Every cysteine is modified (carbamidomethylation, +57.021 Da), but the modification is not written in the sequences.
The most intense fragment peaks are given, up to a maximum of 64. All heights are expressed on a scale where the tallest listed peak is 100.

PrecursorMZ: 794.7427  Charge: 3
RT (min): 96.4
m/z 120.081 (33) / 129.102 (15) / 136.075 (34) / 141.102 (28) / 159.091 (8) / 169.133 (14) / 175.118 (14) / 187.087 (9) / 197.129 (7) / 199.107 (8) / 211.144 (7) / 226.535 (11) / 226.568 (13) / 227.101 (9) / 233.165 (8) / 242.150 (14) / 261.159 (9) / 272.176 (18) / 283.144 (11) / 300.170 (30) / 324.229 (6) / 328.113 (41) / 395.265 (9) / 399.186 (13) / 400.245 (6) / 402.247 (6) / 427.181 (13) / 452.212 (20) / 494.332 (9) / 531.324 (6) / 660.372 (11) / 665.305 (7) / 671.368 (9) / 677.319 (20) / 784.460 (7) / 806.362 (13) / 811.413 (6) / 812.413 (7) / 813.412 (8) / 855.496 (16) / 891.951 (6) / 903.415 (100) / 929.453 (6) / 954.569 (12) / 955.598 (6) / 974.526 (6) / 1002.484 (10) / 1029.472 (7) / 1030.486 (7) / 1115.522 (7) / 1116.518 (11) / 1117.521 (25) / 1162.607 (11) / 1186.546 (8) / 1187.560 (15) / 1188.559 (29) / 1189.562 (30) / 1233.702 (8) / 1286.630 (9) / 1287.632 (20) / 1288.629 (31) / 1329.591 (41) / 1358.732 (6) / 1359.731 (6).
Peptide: IFAEPLLAVVPDDVPESTEANR (99%)
Modified residues: none
Chemical formula: C106H168N26O36
Theoretical neutral mass: 2381.2115 Da
Intensity explained: 43%
Order taken from the database: I1-F2, A3-L7, P11-D12, S17-N21
Labelled peaks: immonium F = 120.081; y1 = 175.118; a2 = 233.165; b2 = 261.159; int PLL = 324.229; int PDD = 328.113; int PLLA = 395.265; int VPDD = 427.181; y8++ = 452.212; int PLLAV = 494.332; y12++ = 665.305; y6 = 677.319; b7 = 784.460; y7 = 806.362; b8 = 855.496; y8 = 903.415; b9 = 954.569; y9 = 1002.484; y10 = 1117.521; y12 = 1329.591

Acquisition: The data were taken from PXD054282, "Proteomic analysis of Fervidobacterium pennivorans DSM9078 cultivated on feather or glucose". Species of origin: Fervidobacterium pennivorans DSM 9078. Recorded for this sample: strain: DSM 9078; genome: CP003260. Proteolysis: trypsin. The instrument was Orbitrap Exploris 480.